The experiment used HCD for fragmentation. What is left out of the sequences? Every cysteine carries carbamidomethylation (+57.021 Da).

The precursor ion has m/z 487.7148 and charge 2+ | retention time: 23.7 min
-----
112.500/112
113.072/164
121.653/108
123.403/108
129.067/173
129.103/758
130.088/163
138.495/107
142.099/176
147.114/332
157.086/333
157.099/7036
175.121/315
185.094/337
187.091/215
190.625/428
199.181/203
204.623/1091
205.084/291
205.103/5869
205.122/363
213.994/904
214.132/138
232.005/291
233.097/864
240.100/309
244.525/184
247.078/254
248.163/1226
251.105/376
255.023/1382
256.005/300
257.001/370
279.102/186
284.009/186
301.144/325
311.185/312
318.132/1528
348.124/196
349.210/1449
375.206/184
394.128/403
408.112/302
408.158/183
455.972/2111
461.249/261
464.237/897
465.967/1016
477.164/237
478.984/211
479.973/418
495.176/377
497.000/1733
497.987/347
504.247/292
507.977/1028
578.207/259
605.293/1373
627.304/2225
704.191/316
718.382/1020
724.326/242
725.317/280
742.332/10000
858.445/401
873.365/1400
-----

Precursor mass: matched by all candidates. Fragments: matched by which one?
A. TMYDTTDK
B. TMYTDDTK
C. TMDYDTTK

Option C, TMDYDTTK. Matched b and y ions stand at 5 for A, 5 for B and 9 for C.

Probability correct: 0.99
Interpreted peaks: 129.10 = y1-H2O, 130.09 = y1-NH3, 147.11 = y1, 205.10 = a2, 233.10 = b2, 247.08 = int(MD), 248.16 = y2, 251.11 = int(DY-CO), 279.10 = int(DY), 318.13 = int(DTT), 348.12 = b3, 349.21 = y3, 394.13 = int(DYD), 464.24 = y4, 495.18 = int(DYDT), 627.30 = y5, 724.33 = y6-H2O, 742.33 = y6, 873.37 = y7